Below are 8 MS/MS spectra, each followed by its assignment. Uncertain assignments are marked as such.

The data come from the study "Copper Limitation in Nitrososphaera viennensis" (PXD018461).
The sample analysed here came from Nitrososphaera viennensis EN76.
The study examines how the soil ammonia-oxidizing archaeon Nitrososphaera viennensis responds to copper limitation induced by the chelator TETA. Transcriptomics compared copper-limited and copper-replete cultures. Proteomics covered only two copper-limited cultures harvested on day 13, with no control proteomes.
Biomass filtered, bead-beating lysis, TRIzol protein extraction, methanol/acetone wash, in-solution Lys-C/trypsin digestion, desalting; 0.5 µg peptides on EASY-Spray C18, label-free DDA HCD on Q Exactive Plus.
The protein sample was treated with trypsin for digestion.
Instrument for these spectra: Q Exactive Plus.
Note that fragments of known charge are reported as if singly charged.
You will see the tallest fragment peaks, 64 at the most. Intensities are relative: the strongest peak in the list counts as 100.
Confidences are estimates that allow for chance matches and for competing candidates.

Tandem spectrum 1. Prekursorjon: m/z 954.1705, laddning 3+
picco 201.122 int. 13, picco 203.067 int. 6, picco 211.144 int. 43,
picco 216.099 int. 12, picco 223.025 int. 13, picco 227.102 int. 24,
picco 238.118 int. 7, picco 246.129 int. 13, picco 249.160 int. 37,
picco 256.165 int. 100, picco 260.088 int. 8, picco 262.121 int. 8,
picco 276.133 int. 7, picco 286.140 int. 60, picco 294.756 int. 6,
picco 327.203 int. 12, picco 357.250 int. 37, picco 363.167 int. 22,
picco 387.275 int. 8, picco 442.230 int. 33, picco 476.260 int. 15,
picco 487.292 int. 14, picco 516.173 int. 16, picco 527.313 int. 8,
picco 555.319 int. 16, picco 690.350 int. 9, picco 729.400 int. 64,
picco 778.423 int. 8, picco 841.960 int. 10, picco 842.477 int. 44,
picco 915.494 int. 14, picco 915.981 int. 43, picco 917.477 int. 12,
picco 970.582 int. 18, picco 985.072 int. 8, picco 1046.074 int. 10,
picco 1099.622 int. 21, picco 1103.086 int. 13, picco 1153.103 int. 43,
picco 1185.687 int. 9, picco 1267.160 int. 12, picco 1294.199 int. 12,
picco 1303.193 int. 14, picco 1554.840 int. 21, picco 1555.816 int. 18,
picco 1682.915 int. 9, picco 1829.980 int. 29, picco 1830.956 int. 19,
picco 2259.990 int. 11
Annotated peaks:
- y4, 487.292
- y6, 729.400
- y7, 842.477
- y8, 970.582
- y9, 1099.622
- y14, 1555.816
- y14(2+), 778.423
- y16, 1830.956
- y16(2+), 915.981
- y18(2+), 1046.074
- y19(2+), 1103.086
- y23(2+), 1303.193
- b3, 256.165
- b4, 327.203
- b5, 442.230
- b6, 555.319
- b9, 917.477
- int TN, 216.099
- int NF, 262.121
- int FQ, 276.133
- int VAD, 286.140
- int TNF, 363.167
Possible peptides:
1. GVVADITNFIFQN(+0.98)GGNIEKINQNVVR: 70%
2. GVVADITNFIFQNGGN(+0.98)IEKINQNVVR: 10%
3. something unlisted: 20%
These differ only in where the modification sits.

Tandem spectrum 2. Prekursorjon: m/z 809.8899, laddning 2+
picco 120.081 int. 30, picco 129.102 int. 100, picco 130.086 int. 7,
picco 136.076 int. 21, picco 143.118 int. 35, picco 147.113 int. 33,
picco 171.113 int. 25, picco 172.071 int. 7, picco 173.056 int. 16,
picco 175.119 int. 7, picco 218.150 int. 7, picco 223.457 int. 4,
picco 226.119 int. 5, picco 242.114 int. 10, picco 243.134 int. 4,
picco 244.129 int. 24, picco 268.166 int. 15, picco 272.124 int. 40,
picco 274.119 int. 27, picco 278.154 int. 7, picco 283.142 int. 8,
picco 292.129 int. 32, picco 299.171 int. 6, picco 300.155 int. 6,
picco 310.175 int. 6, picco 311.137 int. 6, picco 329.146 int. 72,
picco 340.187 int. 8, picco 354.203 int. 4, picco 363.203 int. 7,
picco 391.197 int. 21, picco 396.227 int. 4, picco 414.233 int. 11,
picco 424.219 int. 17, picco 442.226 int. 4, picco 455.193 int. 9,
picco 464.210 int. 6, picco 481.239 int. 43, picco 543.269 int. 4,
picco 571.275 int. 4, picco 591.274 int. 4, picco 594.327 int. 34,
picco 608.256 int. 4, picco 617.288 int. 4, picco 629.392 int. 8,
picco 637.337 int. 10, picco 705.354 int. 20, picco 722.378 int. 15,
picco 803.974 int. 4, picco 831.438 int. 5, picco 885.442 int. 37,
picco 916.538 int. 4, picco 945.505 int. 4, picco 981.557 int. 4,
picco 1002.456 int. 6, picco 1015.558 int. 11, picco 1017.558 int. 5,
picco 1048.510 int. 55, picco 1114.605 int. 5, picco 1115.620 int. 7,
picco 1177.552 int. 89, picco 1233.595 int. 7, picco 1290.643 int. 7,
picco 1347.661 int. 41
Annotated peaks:
- y1, 147.113
- y2, 310.175
- y3, 424.219
- y4, 481.239
- y5, 594.327
- y6, 722.378
- y7, 885.442
- y8, 1048.510
- y9, 1177.552
- y10, 1290.643
- y11, 1347.661
- b2, 173.056
- b3, 272.124
- b4, 329.146
- b5, 442.226
- b6, 571.275
- y1-H2O, 129.102
- y1-NH3, 130.086
- y4-NH3, 464.210
- y6-NH3, 705.354
- b4-H2O, 311.137
- a3, 244.129
- a5, 414.233
- int GI-CO, 143.118
- int GI, 171.113
- int GN, 172.071
- int IE, 243.134
- int YQ, 292.129
- int QLG, 299.171
- int GIE, 300.155
- int YYQ, 455.193
- Y immonium, 136.076
Possible peptides:
1. N(+0.98)GVGIEYYQLGNYK: 98%

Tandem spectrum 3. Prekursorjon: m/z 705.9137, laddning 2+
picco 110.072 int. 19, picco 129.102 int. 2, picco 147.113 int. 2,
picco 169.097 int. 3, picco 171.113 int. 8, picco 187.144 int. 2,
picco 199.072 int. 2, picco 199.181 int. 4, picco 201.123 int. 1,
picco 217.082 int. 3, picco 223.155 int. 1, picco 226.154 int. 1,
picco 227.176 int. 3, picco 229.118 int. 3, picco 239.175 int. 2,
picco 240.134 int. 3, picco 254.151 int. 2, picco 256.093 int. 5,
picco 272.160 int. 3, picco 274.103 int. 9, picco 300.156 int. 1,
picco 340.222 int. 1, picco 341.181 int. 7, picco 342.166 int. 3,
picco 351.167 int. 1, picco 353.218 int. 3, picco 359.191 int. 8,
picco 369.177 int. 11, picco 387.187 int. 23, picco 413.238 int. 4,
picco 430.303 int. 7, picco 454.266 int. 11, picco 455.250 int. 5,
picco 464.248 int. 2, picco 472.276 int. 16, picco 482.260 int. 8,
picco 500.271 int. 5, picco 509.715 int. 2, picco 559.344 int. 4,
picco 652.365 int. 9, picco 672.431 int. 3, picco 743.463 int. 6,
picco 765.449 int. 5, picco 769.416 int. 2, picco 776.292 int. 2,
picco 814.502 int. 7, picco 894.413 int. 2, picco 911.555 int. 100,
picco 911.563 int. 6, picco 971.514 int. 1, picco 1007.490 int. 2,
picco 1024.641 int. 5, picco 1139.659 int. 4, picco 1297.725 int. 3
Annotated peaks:
- y1, 147.113
- y3, 430.303
- y4, 559.344
- y5, 672.431
- y6, 743.463
- y7, 814.502
- y8, 911.555
- y9, 1024.641
- y10, 1139.659
- y12, 1297.725
- b2, 171.113
- b3, 272.160
- b4, 387.187
- b5, 500.271
- y1-H2O, 129.102
- b3-H2O, 254.151
- b4-H2O, 369.177
- b5-H2O, 482.260
- a4, 359.191
- a5, 472.276
- int PA, 169.097
- int TD-H2O, 199.072
- int DL-CO, 201.123
- int TD, 217.082
- int DL, 229.118
- int PAA, 240.134
- int GTD-H2O, 256.093
- int GTD, 274.103
- int EK(+42.01), 300.156
- int LPAA, 353.218
- int LEK(+42.01), 413.238
- int PAALEK(+42.01), 652.365
Possible peptides:
1. LGTDLPAALEK(+42.01)LK: 90%

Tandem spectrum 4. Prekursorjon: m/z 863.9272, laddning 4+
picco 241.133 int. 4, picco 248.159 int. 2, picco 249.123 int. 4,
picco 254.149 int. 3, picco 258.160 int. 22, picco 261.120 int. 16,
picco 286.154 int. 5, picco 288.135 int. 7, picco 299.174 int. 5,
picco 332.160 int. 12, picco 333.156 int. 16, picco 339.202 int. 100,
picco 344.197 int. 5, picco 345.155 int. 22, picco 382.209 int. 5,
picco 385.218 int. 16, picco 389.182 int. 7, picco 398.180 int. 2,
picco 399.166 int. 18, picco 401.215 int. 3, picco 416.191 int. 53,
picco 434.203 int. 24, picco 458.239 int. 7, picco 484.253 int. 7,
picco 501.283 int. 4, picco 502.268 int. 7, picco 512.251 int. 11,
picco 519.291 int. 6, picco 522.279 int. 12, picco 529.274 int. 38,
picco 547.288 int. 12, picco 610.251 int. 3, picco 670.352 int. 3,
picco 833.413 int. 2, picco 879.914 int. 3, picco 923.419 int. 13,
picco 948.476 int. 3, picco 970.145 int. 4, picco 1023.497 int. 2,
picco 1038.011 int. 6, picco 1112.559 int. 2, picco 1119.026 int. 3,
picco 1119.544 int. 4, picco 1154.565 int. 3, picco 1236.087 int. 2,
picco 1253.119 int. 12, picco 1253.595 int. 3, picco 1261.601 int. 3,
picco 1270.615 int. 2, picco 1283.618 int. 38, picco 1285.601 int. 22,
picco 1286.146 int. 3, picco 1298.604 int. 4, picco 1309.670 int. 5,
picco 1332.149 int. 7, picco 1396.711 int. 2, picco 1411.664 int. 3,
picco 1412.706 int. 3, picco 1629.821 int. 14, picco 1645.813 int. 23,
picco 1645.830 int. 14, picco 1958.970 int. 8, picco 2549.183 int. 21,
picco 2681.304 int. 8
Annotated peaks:
- y2, 248.159
- y3, 385.218
- y4, 522.279
- y6(2+), 382.209
- y9, 1112.559
- y11, 1298.604
- y14, 1645.813
- y17, 1958.970
- y19(2+), 1119.026
- y20(2+), 1154.565
- y21(2+), 1236.087
- y23, 2681.304
- b3, 333.156
- b4, 434.203
- b5, 547.288
- b27(3+), 1023.497
- y23-H2O(2+), 1332.149
- b4-H2O, 416.191
- b5-H2O, 529.274
- a5, 519.291
- int PYA, 332.160
- int LPQ, 339.202
- int QLPY, 502.268
- int PYAYD, 610.251
- int PQLPYA, 670.352
Possible peptides:
1. ANFTLPQLPYAYDALEPHIDATTM(+15.99)QIHHTK: 99%
Specificity: one end was not made by the enzyme

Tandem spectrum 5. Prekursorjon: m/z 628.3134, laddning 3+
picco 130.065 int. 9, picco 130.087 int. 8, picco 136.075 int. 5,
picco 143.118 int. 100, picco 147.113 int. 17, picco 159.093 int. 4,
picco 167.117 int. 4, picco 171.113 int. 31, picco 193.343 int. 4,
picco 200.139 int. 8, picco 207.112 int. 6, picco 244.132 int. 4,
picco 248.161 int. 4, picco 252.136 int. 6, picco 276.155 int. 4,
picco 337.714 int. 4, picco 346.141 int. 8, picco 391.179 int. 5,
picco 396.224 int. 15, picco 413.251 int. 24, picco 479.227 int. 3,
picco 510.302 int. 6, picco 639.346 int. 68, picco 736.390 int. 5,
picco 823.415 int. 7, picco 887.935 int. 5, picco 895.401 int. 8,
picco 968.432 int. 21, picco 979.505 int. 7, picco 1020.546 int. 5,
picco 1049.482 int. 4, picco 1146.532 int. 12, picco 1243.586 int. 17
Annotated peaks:
- y2, 276.155
- y3, 391.179
- y7, 895.401
- y9, 1049.482
- y10, 1146.532
- y11, 1243.586
- b4, 413.251
- b5, 510.302
- b6, 639.346
- b7, 736.390
- y2-NH3(2+), 130.065
- b4-NH3, 396.224
- int GL-CO, 143.118
- int GL, 171.113
- int PPG, 252.136
Possible peptides:
1. KGLNPEPPGPDEFIDKE as its M+1 isotope: 99%

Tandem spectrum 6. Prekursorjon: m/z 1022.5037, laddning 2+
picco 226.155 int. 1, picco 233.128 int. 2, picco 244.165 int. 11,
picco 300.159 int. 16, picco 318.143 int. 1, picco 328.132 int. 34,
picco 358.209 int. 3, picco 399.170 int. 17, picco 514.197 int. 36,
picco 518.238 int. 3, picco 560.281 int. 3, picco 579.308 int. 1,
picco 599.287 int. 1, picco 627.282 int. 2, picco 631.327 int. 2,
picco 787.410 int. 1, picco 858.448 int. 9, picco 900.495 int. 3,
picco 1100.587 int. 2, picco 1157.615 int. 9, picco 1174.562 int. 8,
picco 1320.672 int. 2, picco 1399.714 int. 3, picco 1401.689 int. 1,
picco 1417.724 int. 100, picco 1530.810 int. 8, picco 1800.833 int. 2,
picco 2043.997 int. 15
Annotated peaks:
- y2, 244.165
- y3, 358.209
- y4, 518.238
- y5, 631.327
- y8, 858.448
- y11, 1100.587
- y12, 1157.615
- y12(2+), 579.308
- y13, 1320.672
- y14, 1417.724
- y15, 1530.810
- b3, 328.132
- b4, 399.170
- b5, 514.197
- b6, 627.282
- b18, 1800.833
- y2-H2O, 226.155
- a6, 599.287
- prec, 2043.997
- int PYG, 318.143
- int PYGGGK, 560.281
Possible peptides:
1. C(+39.99)AIADIPYGGGKGGIIC(+57.02)NPK: 70%
2. something unlisted: 30%

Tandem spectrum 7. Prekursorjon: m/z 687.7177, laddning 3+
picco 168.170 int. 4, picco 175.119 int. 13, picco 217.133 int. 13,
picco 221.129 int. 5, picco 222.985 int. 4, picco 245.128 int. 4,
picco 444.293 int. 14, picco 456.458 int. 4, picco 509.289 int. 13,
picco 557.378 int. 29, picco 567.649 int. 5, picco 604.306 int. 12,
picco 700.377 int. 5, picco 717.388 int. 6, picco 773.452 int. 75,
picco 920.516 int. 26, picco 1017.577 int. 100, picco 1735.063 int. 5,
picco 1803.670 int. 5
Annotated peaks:
- y1, 175.119
- y3, 444.293
- y4, 557.378
- y6, 773.452
- y7, 920.516
- y8, 1017.577
- y8(2+), 509.289
- b6, 604.306
- b7, 717.388
- b7-NH3, 700.377
- a2, 221.129
- int PF-CO, 217.133
- int PF, 245.128
Possible peptides:
1. FTAANVLVDLPFSEIVK(+42.01)R: 40%
2. something unlisted: 60%

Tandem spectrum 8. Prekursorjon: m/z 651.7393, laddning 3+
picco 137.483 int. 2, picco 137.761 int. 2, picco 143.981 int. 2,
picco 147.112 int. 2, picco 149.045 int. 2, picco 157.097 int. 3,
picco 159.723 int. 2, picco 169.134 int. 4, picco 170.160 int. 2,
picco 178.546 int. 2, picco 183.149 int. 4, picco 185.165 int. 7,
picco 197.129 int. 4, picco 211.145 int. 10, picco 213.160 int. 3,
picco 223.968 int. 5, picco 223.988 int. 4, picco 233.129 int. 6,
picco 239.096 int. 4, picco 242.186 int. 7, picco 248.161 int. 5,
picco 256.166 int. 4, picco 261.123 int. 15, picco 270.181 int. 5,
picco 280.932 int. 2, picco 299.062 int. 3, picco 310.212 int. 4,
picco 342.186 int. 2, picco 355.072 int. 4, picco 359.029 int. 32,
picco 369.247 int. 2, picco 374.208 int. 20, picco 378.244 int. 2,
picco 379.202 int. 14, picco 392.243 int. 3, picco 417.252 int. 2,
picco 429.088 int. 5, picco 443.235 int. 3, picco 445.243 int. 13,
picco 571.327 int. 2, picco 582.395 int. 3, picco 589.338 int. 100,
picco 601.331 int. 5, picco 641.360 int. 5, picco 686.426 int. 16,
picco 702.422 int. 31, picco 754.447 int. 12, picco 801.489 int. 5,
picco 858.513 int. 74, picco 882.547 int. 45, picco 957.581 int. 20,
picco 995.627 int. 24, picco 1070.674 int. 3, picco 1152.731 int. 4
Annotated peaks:
- y1, 147.112
- y2, 248.161
- y3, 379.202
- y5, 589.338
- y6, 702.422
- y7, 801.489
- y8, 858.513
- y9, 957.581
- y10, 1070.674
- b2, 242.186
- b6, 686.426
- b7(2+), 392.243
- b8, 882.547
- b9, 995.627
- y5-H2O, 571.327
- int VG, 157.097
- int PV-CO, 169.134
- int LP-CO, 183.149
- int VL-CO, 185.165
- int PV, 197.129
- int LP, 211.145
- int VL, 213.160
- int PY-CO, 233.129
- int VGV, 256.166
- int PY, 261.123
- int LVG, 270.181
- int PVL, 310.212
- int PLM, 342.186
- int VLVG, 369.247
- int PYL, 374.208
- int PLMT, 443.235
- int PYLA, 445.243
Possible peptides:
1. LKPYLAPVLVGVLPLMTK as its M+1 isotope: 99%